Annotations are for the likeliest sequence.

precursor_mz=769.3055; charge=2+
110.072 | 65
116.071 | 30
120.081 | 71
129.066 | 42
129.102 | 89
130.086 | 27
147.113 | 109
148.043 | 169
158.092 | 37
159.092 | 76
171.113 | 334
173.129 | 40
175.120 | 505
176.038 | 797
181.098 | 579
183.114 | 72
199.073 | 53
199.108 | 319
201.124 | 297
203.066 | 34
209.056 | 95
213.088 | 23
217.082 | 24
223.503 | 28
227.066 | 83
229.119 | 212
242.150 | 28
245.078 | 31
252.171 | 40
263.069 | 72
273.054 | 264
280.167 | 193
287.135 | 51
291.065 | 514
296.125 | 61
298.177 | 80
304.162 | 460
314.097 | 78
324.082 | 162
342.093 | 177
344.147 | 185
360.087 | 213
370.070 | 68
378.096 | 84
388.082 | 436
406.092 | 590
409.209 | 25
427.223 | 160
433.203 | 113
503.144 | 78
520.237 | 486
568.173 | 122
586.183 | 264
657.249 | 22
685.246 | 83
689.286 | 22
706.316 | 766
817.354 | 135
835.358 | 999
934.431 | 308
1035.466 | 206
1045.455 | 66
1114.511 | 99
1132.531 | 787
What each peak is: 175.120 is y1 +R, 304.162 is y2 +E, 433.203 is y3 +E, 520.237 is y4 +S, 706.316 is y5 +W, 835.358 is y6 +E, 934.431 is y7 +V, 1035.466 is y8 +T, 1132.531 is y9 +P, 176.038 is b1 +[Formyl]-M[Oxidation], 291.065 is b2 +D, 406.092 is b3 +D, 503.144 is b4 +P, 158.092 is y1-NH3, 287.135 is y2-NH3, 689.286 is y5-NH3, 817.354 is y6-H2O, 1114.511 is y9-H2O, 227.066 is b2-CH4SO, 273.054 is b2-H2O, 342.093 is b3-CH4SO, 388.082 is b3-H2O, 586.183 is b5-H2O, 685.246 is b6-H2O, 148.043 is a1, 263.069 is a2, 378.096 is a3, 171.113 is int PT-CO, 173.129 is int TV-CO, 181.098 is int PT-H2O, 183.114 is int TV-H2O, 199.073 is int SE-H2O, 199.108 is int PT, 201.124 is int TV, 213.088 is int DP, 217.082 is int SE, 229.119 is int VE, 280.167 is int PTV-H2O, 298.177 is int PTV, 427.223 is int PTVE, 159.092 is immonium W
Putative peptide: [Formyl]-M[Oxidation]DDPTVEWSEER, probability 0.85
Calculated monoisotopic mass: 1536.6039 Da
Explained intensity: 87%
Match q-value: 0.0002
Taxon: Sordaria macrospora
Neutral mass: 1536.596 Da
Order not fixed by the main ion series: none

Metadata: The sample derives from Sordaria macrospora. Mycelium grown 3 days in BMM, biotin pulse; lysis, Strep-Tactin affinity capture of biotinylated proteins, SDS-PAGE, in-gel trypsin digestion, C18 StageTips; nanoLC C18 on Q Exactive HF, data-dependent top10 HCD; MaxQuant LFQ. The sample: material: mycelium, biotin affinity-enriched proteins; medium: Biomalt maize medium. Digestion protease: trypsin. Instrument: Q Exactive HF. Fragments with a clear isotope pattern were recalculated as singly charged ions.